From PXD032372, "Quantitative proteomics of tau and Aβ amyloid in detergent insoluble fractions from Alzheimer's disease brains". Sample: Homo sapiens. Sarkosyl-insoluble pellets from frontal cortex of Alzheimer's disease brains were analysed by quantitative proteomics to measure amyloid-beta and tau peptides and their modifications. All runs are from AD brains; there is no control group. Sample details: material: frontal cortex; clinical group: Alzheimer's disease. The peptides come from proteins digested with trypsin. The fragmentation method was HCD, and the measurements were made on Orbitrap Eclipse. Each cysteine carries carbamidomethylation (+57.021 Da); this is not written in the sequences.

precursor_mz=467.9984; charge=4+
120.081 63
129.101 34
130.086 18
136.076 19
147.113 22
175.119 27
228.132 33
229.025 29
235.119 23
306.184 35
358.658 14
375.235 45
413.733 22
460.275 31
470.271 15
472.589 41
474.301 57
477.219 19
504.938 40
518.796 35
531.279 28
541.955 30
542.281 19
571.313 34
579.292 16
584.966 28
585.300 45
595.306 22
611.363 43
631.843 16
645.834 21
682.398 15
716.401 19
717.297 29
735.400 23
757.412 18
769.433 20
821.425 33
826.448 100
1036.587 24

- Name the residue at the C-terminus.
  R = arginine.

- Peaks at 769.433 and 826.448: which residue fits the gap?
  Gap 57.015: glycine (G), residue mass 57.021.

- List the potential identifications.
  VQEPHQNPLGSAHVSIR, probability 99%

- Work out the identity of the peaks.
  y8 at 826.448 | y4 at 474.301 | y3 at 375.235 | y5 at 611.363 | y13^3 at 472.589 | y14^3 at 504.938 | y5^2 at 306.184 | y10^2 at 518.796 | b2 at 228.132 | y15^2 at 821.425 | y1 at 175.119 | y10 at 1036.587 | internal PH at 235.119 | y8^2 at 413.733 | y7 at 769.433 | internal PHQN at 477.219 | y6 at 682.398 | y9^2 at 470.271

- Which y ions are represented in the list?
  y1, y3, y4, y5, y6, y7, y8, y9, y10, y13, y14 and y15.

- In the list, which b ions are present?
  b2.